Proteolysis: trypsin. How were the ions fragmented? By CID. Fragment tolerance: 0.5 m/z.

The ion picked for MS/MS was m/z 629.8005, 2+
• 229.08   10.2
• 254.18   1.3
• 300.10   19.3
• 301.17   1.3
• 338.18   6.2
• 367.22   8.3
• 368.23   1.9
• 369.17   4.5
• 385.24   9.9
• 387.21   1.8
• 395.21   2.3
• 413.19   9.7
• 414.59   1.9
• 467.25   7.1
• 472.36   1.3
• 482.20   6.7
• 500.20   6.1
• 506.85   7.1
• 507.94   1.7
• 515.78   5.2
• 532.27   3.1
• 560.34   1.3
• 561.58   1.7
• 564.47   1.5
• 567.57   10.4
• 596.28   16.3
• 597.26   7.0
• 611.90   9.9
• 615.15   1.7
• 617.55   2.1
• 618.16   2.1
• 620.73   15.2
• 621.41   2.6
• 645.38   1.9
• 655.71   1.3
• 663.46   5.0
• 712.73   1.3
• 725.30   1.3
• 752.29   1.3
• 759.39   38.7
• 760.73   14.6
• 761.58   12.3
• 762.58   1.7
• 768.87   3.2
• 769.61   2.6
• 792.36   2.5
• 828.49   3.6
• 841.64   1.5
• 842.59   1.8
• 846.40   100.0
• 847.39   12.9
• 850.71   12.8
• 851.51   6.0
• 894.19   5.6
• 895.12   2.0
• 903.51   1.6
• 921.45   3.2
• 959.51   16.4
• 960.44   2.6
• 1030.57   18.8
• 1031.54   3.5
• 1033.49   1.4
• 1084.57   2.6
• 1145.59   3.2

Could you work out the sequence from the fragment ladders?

For the precursor at m/z 629.8005 in charge state 2+, the neutral mass is 1257.586 Da.

The y ladder begins at 19.018 (water plus a proton) and is read from the C-terminus:
y2 338.18: +319.16 = a gap (could be R + Y, in either order)
y3 467.25: +129.07 = E
y4 596.28: +129.03 = E
y5 759.39: +163.11 = Y
y6 846.40: +87.01 = S
y7 959.51: +113.11 = L/I
y8 1030.57: +71.06 = A
y9 1145.59: +115.02 = D
Last y -> MH+ (whole peptide): 113.00 = L/I

b ladder (N-terminus first), start = proton (1.007):
b2 229.08: +228.07 = a gap (could be D + L/I, or E + V, or M + P, or N + N, in either order)
b3 300.10: +71.02 = A
b4 413.19: +113.09 = L/I
b5 500.20: +87.01 = S
b6 663.46: +163.26 = Y
b7 792.36: +128.90 = E
b8 921.45: +129.09 = E
b9 1084.57: +163.12 = Y
Whole peptide (MH+, less water) minus the last b ion: 156.01 = R

matched_peptide = LDALSYEEYR; calculated_mass = 1257.588 Da. The masses do not tell L from I, so that choice is not read from the ladders.

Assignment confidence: confident, 99%
Peaks accounted for:
  846.40 y6
  759.39 y5
  300.10 b3
  1030.57 y8
  959.51 y7
  596.28 y4
  620.73 precursor-H2O^2
  847.39 y6+i
  229.08 b2
  385.24 a4
  413.19 b4
  467.25 y3
  506.85 y8-H2O^2
  597.26 y4+i
  482.20 b5-H2O
  338.18 y2
  500.20 b5
  515.78 y8^2
  663.46 b6
  828.49 y6-H2O
  1031.54 y8+i
  1145.59 y9
  921.45 b8
  960.44 y7+i
  1084.57 b9
  792.36 b7
  395.21 b4-H2O
  645.38 b6-H2O